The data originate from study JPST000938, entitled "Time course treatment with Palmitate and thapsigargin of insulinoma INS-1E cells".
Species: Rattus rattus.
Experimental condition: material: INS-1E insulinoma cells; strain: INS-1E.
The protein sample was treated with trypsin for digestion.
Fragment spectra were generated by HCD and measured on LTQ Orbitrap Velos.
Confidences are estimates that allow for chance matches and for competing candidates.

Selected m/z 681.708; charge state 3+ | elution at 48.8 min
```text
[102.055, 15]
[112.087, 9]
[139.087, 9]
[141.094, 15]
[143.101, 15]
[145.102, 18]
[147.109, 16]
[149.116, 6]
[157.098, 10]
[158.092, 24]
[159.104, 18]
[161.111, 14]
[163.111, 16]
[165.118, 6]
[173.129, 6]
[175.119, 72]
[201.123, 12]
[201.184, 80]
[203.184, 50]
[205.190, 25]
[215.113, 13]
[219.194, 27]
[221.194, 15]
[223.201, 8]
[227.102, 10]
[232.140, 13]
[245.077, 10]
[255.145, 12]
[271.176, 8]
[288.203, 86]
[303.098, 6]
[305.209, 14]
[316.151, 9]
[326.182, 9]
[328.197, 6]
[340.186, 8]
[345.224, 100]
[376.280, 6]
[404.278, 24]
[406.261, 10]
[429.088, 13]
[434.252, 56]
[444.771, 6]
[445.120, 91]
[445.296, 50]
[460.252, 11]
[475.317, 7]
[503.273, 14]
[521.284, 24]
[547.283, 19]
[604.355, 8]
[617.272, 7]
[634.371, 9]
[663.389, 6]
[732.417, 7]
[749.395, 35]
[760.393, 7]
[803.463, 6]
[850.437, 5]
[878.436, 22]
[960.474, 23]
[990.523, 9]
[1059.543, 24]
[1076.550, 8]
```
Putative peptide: (+304.21)-ESLDEVSK(+304.21)SDLGR (0.99)
Calculated monoisotopic mass: 2042.1105 Da | Matched intensity: 37% | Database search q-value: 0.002 | From protein: Mitochondrial import inner membrane translocase subunit TIM44 (Timm44, O35094) | Residues: 132-144 | Order taken from the database: V6-K8
Ions assigned: {"y1+": 175.119, "y2+": 232.140, "y3+": 345.224, "y4+": 460.252, "y5+": 547.283, "b1+": 434.252, "b2+": 521.284, "b3+": 634.371, "b4+": 749.395, "b5+": 878.436, "y1-NH3+": 158.092, "y2-NH3+": 215.113, "y3-NH3+": 328.197, "b2-H2O+": 503.273, "a1+": 406.261, "a5+": 850.437, "internal-SLD": 316.151, "Imm-E": 102.055, "Imm-R-NH3": 112.087, "tag ion": 305.209}